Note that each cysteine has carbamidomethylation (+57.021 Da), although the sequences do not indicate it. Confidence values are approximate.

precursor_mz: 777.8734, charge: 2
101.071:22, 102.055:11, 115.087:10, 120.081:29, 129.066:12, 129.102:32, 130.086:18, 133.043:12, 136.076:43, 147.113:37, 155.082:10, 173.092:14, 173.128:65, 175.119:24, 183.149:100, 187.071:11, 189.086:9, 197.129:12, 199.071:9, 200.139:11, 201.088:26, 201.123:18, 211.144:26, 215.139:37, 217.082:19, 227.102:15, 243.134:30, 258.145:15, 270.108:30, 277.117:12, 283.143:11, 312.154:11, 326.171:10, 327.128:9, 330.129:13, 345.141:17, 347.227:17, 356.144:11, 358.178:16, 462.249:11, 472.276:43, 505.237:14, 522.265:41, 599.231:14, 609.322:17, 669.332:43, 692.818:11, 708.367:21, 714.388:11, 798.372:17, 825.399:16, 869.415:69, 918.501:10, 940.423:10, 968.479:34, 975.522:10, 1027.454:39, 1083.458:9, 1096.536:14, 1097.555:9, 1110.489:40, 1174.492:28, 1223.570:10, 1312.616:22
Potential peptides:
  LESEQVAEFPSYR, probability 0.99
Modified residues: none
Mass error: -2.5 ppm
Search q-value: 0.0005
Protein match: Helicase ATP-binding domain-containing protein (PTTT1_LOCUS40659, A0A8J9X5G1)
Residues: 655-667
Neutral mass: 1553.732 Da
Fragment matches: 101.071 = Q immonium, 102.055 = E immonium, 120.081 = F immonium, 136.076 = Y immonium, 175.119 = y1, 215.139 = a2, 243.134 = b2, 312.154 = b3-H2O, 327.128 = internal SEQ-H2O, 345.141 = internal SEQ, 505.237 = y4-NH3, 522.265 = y4, 669.332 = y5, 798.372 = y6, 869.415 = y7, 968.479 = y8, 1096.536 = y9, 1312.616 = y11

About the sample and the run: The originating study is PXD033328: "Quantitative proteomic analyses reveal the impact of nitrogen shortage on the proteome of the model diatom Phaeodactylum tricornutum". The sample was sourced from Phaeodactylum tricornutum. Sample conditions: strain: Pt1 CCMP2561; material: cells; time: 7 days. The enzyme used for digestion was trypsin. Spectra were recorded on Q Exactive HF using HCD fragmentation.